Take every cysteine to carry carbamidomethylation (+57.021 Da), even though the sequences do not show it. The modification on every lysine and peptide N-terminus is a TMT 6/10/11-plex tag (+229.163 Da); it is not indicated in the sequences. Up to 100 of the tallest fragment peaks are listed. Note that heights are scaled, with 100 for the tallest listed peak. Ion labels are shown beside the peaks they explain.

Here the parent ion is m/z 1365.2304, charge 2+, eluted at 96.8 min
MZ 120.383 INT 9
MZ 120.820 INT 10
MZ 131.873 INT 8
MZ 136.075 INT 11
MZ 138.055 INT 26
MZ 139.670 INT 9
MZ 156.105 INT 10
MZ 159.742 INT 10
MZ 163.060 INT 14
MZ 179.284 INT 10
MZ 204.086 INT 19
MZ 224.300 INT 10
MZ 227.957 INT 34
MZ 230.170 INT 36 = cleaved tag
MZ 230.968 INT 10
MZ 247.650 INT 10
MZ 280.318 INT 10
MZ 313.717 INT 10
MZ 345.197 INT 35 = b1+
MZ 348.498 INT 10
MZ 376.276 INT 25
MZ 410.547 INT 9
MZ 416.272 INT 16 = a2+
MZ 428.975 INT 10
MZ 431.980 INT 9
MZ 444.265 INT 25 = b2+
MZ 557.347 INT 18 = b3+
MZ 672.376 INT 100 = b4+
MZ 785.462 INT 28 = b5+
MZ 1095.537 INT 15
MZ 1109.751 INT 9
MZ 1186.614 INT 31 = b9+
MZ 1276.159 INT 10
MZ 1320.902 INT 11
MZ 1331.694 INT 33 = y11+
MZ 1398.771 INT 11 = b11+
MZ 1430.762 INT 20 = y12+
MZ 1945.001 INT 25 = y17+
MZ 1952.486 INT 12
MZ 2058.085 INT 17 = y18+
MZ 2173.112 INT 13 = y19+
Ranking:
1. DVIDISNAEIVPLESEFVLNQR | 90%
PTMs: only the fixed ones
Calculated monoisotopic mass: 2728.4486 Da
Share of listed intensity explained: 55%
Bond coverage: 8 of 21
From protein: Dynactin subunit 4 (DCTN4-p62, Q7K130)
Order not fixed by the main ion series: S6-E9, P12-R22

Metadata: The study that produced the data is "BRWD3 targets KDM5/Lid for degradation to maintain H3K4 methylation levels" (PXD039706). Sample: Drosophila melanogaster. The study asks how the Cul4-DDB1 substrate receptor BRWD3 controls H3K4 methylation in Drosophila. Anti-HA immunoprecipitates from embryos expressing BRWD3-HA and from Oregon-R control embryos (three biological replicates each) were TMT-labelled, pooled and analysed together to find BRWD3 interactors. Experimental condition: material: embryos; time: 18-24 h after egg laying; extract: anti-HA immunoprecipitation; mixed conditions: BRWD3-HA IP and Oregon-R control IP, 3 replicates each. Protein cleavage by trypsin. Fragment spectra were generated by HCD and measured on Orbitrap Fusion.